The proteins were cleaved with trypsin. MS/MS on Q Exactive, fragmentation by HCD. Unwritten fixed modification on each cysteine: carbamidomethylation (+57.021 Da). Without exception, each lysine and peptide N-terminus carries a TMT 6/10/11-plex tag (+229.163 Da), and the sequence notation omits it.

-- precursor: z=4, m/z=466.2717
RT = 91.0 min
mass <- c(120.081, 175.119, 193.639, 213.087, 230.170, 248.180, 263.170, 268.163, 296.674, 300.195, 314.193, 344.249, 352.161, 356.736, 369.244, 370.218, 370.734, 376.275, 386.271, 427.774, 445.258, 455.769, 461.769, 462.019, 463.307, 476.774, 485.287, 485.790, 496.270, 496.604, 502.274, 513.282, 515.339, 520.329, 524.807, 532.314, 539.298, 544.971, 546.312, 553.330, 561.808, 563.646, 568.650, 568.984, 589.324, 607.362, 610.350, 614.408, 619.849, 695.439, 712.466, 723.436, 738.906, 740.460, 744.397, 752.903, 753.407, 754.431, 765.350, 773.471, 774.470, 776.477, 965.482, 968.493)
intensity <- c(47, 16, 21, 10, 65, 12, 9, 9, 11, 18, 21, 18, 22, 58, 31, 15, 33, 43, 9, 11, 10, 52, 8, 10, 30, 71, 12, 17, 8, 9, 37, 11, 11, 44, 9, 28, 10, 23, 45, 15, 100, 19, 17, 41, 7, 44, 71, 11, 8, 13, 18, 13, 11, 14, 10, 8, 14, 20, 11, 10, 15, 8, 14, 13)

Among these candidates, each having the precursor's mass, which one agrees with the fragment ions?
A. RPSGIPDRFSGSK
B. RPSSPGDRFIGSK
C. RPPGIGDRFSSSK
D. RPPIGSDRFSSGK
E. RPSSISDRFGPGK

Answer: A (RPSGIPDRFSGSK).

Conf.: near certain, 99%
Peak identities: y1 376.275; y2 463.307; y3 520.329; y4 607.362; y5 754.431; y6(2+) 455.769; y7(2+) 513.282; y8(2+) 561.808; y12(2+) 738.906; b1 386.271; b1(2+) 193.639; b4(2+) 314.193; b5 740.460; b5(2+) 370.734; b7(2+) 476.774; b8(3+) 370.218; b12(3+) 496.270; b3-NH3 553.330; b4-NH3 610.350; b5-NH3 723.436; b8-NH3(2+) 546.312; b9-NH3(2+) 619.849; a5 712.466; parent-H2O(4+) 461.769; parent-NH3(4+) 462.019; int(PD) 213.087; int(GIP) 268.163; Imm-F 120.081; tag ion 230.170; b12(3+)+i 496.604